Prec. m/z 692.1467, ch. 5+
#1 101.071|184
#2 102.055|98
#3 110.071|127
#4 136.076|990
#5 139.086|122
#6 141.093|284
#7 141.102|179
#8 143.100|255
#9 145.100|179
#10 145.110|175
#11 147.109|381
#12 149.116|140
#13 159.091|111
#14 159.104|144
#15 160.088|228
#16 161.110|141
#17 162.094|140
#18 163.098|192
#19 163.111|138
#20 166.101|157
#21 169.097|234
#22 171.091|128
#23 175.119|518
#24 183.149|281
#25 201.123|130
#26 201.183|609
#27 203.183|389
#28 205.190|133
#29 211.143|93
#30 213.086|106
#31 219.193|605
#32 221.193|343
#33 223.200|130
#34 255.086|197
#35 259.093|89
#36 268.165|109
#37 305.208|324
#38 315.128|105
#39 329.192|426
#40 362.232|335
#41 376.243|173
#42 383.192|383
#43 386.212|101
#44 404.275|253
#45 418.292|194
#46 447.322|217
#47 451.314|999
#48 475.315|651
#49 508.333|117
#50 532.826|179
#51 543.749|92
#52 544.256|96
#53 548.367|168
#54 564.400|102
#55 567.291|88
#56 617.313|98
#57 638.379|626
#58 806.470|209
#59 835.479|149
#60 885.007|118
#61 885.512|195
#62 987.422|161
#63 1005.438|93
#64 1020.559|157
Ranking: {"(+304.21)-GIYPAVDPLGSTSTM(+15.99)LQADIVGDEHYGTAR selected as M+2": "85%"}
Modified residues: an iTRAQ 8-plex tag on the N-terminus and oxidation on M15 | Theoretical neutral mass: 3453.7029 Da | Share of listed intensity explained: 38% | Bonds covered: 8 of 29 | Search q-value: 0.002 | Protein's organism: Microcystis aeruginosa | Measured neutral mass: 3455.697 Da (M+2 peak)
Ions assigned: [(175.119, "y_1"), (567.291, "y_5"), (1005.438, "y_9"), (362.232, "b_1"), (475.315, "b_2"), (638.379, "b_3"), (806.470, "b_5"), (1020.559, "b_7"), (329.192, "y_3-H2O"), (386.212, "y_4-H2O"), (987.422, "y_9-H2O"), (543.749, "y_10-H2O^2+"), (447.322, "a_2"), (268.165, "internal PAV"), (315.128, "internal QAD"), (383.192, "internal PAVD"), (101.071, "immonium Q"), (102.055, "immonium E"), (110.071, "immonium H"), (136.076, "immonium Y"), (544.256, "y_10-H2O^2+ isotope")]

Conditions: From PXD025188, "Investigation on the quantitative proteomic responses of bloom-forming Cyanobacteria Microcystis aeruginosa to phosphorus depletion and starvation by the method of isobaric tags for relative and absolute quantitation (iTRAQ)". The specimen is from Microcystis aeruginosa. Conditions of this sample: strain: FACHB-905; material: cells; medium: BG-11 with varied phosphorus; time: 7 days; mixed conditions: phosphorus 5.4 mg/L (2 replicates), 0.054 mg/L (3 replicates), 0 mg/L (3 replicates); fraction: SCX fraction 6. The digestion used trypsin. The mass spectrometer used was Q Exactive HF, with HCD as the fragmentation method.